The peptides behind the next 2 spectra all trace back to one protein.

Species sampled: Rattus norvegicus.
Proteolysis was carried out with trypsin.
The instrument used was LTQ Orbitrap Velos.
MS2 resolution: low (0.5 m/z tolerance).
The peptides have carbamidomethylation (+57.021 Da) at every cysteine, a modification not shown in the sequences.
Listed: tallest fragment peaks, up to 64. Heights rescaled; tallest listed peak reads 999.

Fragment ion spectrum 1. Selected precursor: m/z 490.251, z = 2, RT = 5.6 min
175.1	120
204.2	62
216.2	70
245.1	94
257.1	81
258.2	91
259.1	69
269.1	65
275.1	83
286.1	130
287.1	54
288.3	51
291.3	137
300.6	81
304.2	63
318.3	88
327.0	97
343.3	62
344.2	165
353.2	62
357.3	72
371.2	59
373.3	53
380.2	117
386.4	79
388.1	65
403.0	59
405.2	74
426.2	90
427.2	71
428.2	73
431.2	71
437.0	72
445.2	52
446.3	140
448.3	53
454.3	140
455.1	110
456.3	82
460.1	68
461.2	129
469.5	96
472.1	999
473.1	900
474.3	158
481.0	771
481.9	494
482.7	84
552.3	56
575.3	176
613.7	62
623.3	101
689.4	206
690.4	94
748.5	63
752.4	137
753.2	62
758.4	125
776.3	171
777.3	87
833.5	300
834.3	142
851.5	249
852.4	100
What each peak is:
- 204.2: y2+
- 291.3: y3+
- 357.3: b3+
- 405.2: y4+
- 428.2: b4+
- 481.0: precursor-H2O++
- 552.3: y5+
- 575.3: b5+
- 623.3: y6+
- 689.4: b6+
- 690.4: b6+ isotope
- 748.5: a7+
- 752.4: y7+
- 753.2: y7+ isotope
- 758.4: b7-H2O+
- 776.3: b7+
- 777.3: b7+ isotope
- 833.5: b8+
- 834.3: b8+ isotope
Peptide candidates:
* AREAFNSGK	0.99

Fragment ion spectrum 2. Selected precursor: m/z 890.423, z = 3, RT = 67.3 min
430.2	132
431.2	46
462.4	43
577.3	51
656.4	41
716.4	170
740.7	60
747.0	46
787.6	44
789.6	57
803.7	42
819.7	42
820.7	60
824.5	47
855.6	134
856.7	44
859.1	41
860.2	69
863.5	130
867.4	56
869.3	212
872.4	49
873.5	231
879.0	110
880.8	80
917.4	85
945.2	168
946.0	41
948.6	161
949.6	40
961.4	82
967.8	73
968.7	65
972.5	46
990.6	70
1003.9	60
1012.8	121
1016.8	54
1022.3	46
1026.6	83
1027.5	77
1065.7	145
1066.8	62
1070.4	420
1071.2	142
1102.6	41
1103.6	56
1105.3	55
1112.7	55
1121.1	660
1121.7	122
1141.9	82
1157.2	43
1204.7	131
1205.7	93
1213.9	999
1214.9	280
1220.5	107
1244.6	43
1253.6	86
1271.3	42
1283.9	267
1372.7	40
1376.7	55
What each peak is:
- 430.2: b3+
- 431.2: b3+ isotope
- 462.4: y4+
- 577.3: y5+
- 863.5: y15++
- 917.4: b15-NH3++ or b15-H2O++
- 945.2: y16++
- 948.6: y8+
- 949.6: y8+ isotope
- 990.6: b16++
- 1026.6: y17++
- 1070.4: y18++
- 1204.7: y20-H2O++
- 1213.9: y20++
- 1253.6: b21-NH3++ or b21-H2O++
- 1372.7: b11+
Peptide candidates:
* NEWTSYYEEVAHVLEELDTTIK	0.99

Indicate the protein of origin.
Aldehyde dehydrogenase, dimeric NADP-preferring (Aldh3a1, P11883).

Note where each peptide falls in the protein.
AREAFNSGK (11-19), NEWTSYYEEVAHVLEELDTTIK (55-76).

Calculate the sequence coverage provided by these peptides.
The protein has 453 residues and they cover 31 of them (7%).